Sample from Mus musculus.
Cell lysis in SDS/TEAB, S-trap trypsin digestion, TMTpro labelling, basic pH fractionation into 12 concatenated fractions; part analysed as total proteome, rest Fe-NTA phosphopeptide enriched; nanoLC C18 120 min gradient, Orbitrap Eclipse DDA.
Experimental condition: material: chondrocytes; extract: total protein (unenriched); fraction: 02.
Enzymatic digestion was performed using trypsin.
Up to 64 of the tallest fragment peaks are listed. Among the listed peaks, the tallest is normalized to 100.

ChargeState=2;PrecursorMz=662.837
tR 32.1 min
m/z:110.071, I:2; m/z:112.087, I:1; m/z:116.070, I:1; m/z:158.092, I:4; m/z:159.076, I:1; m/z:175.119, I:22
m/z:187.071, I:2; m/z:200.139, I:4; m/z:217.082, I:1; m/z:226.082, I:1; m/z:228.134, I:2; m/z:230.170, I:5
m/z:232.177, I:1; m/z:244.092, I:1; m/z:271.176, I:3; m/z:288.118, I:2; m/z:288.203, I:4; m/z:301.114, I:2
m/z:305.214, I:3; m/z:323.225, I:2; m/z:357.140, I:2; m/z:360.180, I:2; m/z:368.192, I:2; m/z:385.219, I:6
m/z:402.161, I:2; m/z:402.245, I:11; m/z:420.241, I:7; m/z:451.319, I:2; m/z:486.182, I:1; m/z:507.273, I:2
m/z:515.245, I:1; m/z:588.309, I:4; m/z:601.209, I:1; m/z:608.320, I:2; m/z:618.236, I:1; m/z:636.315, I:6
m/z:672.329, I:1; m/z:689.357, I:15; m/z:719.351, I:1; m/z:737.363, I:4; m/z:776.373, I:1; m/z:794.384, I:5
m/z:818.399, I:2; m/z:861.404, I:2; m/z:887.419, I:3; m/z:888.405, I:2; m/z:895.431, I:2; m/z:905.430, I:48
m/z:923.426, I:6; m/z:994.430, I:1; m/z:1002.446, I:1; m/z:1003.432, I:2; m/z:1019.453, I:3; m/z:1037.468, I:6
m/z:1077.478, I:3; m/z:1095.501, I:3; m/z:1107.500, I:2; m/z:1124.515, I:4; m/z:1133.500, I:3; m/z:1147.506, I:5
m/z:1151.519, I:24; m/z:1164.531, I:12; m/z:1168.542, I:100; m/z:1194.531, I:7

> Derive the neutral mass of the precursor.
First m/z − 1.00728, then × 2: 1323.659 Da.

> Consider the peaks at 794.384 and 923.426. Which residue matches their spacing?
A residue mass of 129.043, that of glutamate (E), matches the observed gap of 129.042.

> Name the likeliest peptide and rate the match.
{"(tmtpro)-DSETGENIR": 0.99}

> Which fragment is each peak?
y1 (175.119), y2 (288.203), y3 (402.245), y5 (588.309), y6 (689.357), y7 (818.399), y8 (905.430), b1 (420.241), b2 (507.273), b3 (636.315), b4 (737.363), b5 (794.384), b6 (923.426), b7 (1037.468), y1-NH3 (158.092), y2-NH3 (271.176), y3-NH3 (385.219), y6-NH3 (672.329), y8-H2O (887.419), y8-NH3 (888.405), b4-H2O (719.351), b5-H2O (776.373), b7-H2O (1019.453), a3 (608.320), a6 (895.431), internal TG (159.076), internal GE (187.071), internal NI-CO (200.139), internal SE (217.082), internal EN-H2O (226.082), internal NI (228.134), internal EN (244.092), internal ETG (288.118), internal GEN (301.114), internal TGEN (402.161), R-NH3 immonium (112.087), cleaved tag (305.214)

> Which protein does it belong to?
Stress-70 protein, mitochondrial (Hspa9, P38647), residues 626 to 634.

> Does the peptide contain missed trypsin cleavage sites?
It has none.

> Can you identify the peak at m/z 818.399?
The m/z 818.399 peak is y7, meaning the last 7 residues (ETGENIR), charge 1+.

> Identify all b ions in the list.
b1, b2, b3, b4, b5, b6 and b7.